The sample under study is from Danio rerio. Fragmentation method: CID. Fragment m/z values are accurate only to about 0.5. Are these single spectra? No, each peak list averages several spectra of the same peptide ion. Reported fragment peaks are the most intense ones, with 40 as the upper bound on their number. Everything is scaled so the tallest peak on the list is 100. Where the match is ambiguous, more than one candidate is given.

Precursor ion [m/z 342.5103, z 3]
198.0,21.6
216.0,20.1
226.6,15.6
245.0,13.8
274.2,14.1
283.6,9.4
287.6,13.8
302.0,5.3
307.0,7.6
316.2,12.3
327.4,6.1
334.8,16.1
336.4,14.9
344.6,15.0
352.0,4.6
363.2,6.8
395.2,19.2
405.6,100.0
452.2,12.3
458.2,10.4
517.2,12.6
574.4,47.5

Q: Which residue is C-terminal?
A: Arginine, R.

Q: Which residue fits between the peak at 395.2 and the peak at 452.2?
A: Peak-to-peak difference 57.0; matches glycine (G), residue mass 57.0.

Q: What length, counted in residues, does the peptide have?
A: 10 residues long.

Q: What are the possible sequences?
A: SKPFGGGGYR, probability 99%

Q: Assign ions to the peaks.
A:
405.6,y8^2+
574.4,b6
198.0,y3^2+ or b2-18
216.0,b2
395.2,y3
226.6,y4^2+
344.6,b8^2+
287.6,b6^2+
517.2,b5
316.2,b7^2+
452.2,y4
283.6,y6^2+
307.0,b7-18^2+

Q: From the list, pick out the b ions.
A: b2, b5, b6, b7 and b8.

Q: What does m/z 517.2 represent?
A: Assignment for m/z 517.2: b5, i.e. the first 5 residues (SKPFG), charge 1+.